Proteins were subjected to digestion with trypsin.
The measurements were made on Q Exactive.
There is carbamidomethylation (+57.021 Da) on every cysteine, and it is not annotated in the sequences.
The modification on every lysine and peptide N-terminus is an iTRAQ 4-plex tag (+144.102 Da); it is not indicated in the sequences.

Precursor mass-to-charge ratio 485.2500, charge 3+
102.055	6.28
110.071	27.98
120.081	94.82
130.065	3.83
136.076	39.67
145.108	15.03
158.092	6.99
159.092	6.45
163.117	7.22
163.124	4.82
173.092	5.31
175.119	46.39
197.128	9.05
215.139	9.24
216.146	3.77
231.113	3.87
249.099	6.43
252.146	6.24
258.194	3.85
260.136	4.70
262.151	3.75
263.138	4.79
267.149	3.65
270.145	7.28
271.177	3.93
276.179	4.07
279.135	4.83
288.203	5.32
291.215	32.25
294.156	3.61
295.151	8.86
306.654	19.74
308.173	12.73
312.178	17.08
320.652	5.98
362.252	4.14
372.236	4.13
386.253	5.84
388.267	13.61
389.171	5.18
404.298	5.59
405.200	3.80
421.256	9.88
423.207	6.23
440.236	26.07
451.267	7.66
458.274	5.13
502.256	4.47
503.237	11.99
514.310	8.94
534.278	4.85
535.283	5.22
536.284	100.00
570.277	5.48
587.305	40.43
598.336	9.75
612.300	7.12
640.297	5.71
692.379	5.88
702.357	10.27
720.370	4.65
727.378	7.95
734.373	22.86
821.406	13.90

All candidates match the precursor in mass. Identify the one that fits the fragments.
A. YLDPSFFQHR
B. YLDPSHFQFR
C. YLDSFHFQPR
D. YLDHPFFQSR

A = YLDPSFFQHR.

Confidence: high
Ions assigned: 110.07 imm H | 120.08 imm F | 136.08 imm Y | 145.11 intact tag | 158.09 y1-NH3 | 175.12 y1 | 294.16 y4^2 | 295.15 y2-NH3 | 308.17 b1 | 312.18 y2 | 421.26 b2 | 423.21 y3-NH3 | 440.24 y3 | 536.28 b3 | 570.28 y4-NH3 | 587.31 y4 | 702.36 b5-H2O | 720.37 b5 | 734.37 y5 | 821.41 y6